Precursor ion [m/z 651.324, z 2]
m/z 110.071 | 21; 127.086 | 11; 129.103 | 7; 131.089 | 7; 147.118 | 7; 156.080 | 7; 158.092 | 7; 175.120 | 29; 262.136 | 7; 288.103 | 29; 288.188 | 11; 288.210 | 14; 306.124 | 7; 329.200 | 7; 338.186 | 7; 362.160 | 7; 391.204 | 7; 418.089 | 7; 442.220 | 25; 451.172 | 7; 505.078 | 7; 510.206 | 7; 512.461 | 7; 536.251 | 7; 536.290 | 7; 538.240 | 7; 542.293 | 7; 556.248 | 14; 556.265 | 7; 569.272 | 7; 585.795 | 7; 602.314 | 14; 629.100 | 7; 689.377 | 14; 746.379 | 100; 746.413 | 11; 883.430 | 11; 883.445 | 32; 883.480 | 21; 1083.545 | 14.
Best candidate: MSSIHGSGQEIR
Estimated confidence: 98%
Mods: none
Molecular formula: C52H88N18O19S
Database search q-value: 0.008
Neutral mass: 1300.633 Da
Fragment matches:
110.071	imm(H)
158.092	y1-NH3
175.120	y1
288.103	b3-H2O
442.220	y8++
538.240	b5-H2O
556.248	b5
585.795	y11++
602.314	y5
746.379	y7
883.445	y8
1083.545	y10

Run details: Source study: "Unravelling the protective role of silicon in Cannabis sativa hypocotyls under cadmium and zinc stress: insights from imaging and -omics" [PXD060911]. Sample source (organism): Cannabis sativa. Sample details: material: hypocotyl; treatment: cadmium + silicon. The protein sample was treated with trypsin for digestion. The measurements used TripleTOF 6600 as the mass spectrometer and CID for fragmentation.